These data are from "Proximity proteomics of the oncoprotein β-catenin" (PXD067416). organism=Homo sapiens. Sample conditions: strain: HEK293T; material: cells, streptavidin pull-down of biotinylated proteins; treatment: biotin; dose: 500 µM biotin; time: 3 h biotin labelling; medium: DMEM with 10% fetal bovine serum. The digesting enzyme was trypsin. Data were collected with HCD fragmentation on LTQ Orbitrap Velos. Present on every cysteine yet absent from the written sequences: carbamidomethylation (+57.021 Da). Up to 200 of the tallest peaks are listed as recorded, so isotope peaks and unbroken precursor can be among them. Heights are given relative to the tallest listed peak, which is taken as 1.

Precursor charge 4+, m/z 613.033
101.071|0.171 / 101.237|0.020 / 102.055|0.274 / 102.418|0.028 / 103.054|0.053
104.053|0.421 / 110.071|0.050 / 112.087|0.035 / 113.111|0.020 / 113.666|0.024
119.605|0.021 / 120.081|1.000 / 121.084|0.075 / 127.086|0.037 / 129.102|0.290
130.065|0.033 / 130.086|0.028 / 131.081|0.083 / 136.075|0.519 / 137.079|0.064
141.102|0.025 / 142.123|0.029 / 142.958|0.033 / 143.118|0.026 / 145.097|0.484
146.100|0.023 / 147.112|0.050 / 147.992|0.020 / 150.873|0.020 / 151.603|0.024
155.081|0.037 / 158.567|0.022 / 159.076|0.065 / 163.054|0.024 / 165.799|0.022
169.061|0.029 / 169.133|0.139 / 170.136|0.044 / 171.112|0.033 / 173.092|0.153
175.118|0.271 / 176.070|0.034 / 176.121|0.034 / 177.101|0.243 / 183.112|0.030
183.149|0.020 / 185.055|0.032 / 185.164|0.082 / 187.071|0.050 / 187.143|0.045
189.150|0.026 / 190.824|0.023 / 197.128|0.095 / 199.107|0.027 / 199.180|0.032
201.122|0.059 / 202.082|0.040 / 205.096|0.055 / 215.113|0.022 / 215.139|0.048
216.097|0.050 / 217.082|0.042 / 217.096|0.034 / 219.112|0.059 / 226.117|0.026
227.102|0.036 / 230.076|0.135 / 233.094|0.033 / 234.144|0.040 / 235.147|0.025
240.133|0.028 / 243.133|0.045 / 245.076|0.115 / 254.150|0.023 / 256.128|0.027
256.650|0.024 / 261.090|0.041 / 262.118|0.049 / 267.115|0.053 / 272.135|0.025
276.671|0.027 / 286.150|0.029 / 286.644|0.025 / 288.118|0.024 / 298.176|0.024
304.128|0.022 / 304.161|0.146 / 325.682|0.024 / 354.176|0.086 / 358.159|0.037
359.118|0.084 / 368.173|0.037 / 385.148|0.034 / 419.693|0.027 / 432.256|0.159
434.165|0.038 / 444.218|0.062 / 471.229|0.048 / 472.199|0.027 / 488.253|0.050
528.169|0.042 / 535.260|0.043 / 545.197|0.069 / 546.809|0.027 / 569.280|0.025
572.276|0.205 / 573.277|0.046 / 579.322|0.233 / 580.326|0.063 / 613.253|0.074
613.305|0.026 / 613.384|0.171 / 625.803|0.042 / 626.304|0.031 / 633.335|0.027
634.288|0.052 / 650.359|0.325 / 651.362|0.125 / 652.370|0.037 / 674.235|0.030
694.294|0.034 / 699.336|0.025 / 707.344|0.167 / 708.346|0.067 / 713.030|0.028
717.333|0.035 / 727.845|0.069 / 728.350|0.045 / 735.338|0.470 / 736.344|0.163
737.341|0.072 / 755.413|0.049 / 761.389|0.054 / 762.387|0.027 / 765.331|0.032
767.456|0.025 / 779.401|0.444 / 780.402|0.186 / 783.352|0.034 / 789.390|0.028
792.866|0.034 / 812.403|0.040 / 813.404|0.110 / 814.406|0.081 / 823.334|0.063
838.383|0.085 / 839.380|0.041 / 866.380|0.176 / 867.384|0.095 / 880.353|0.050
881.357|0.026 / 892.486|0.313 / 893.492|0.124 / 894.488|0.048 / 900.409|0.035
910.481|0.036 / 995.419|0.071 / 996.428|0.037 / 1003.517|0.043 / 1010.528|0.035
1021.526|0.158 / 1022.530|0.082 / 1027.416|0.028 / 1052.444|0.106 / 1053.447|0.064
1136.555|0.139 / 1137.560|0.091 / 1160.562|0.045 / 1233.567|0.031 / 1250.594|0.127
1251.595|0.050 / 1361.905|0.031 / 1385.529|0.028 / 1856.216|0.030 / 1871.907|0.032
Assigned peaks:
mz,ion
175.118,y1
304.161,y2
432.256,y3
579.322,y4
650.359,y5
325.682,y5²⁺
779.401,y6
892.486,y7
1021.526,y8
1136.555,y9
1250.594,y10
625.803,y10²⁺
699.336,y11²⁺
727.845,y12²⁺
783.352,y19³⁺
173.092,b2
288.118,b3
444.218,b4
572.276,b5
286.644,b5²⁺
735.338,b6
368.173,b6²⁺
866.380,b7
995.419,b8
1052.444,b9
286.150,y2-H2O
633.335,y5-NH3
761.389,y6-H2O
1003.517,y8-H2O
1233.567,y10-NH3
155.081,b2-H2O
717.333,b6-H2O
145.097,a2
707.344,a6
838.383,a7
159.076,int AD-CO
177.101,int GF-CO
187.071,int AD
202.082,int ND-CO
205.096,int GF
215.139,int EL-CO
217.082,int DE-CO
219.112,int AF
230.076,int ND
233.094,int ME-CO
243.133,int EL
245.076,int DE
261.090,int ME
262.118,int FN
272.135,int DR
358.159,int DEL
359.118,int NDE
434.165,int GFND
471.229,int ADRQ
472.199,int NDEL
101.071,imm Q
102.055,imm E
104.053,imm M
112.087,imm R-NH3
120.081,imm F
136.075,imm Y
121.084,imm F iso1
137.079,imm Y iso1
146.100,a2 iso1
176.121,y1 iso1
573.277,b5 iso1
580.326,y4 iso1
626.304,y10²⁺ iso1
651.362,y5 iso1
652.370,y5 iso2
708.346,a6 iso1
728.350,y12²⁺ iso1
736.344,b6 iso1
737.341,b6 iso2
762.387,y6-H2O iso1
780.402,y6 iso1
839.380,a7 iso1
867.384,b7 iso1
893.492,y7 iso1
894.488,y7 iso2
996.428,b8 iso1
1022.530,y8 iso1
1053.447,b9 iso1
1137.560,y9 iso1
1251.595,y10 iso1
Assignment: TADRQYMEGFNDELEAFKER - 99%
Monoisotopic mass: 2448.1016 Da; Cleavages seen: 19 of 19; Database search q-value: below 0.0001; Source protein: Hsp90 co-chaperone Cdc37 (CDC37, Q16543); Order not shown by the fragments: none